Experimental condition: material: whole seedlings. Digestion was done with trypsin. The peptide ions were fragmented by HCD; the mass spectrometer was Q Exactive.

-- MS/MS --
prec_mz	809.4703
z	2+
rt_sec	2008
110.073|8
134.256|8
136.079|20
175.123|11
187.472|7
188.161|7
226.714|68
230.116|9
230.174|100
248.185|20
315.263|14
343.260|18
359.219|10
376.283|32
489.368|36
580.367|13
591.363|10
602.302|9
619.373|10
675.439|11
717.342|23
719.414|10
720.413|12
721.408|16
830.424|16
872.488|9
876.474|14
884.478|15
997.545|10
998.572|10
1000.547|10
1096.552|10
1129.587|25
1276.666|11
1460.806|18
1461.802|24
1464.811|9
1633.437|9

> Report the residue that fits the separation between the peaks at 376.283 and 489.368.
For a gap of 113.085, the match is leucine or isoleucine (L/I), with residue mass 113.084.

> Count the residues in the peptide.
Its length is 10 residues.

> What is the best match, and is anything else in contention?
[TMT6plex]-EQDDLLADLK[TMT6plex] (prob. 99%)

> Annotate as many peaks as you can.
230.174: tag ion
359.219: b1
376.283: y1
489.368: y2
602.302: b3
675.439: y4
717.342: b4
830.424: b5
1129.587: b8
Probable co-eluting peptide: [TMT6plex]-LFEQEYGFK[TMT6plex] (2+), giving y3 580.367, b3 619.373, y5 872.488, b5 876.474, y6 1000.547, y8 1276.666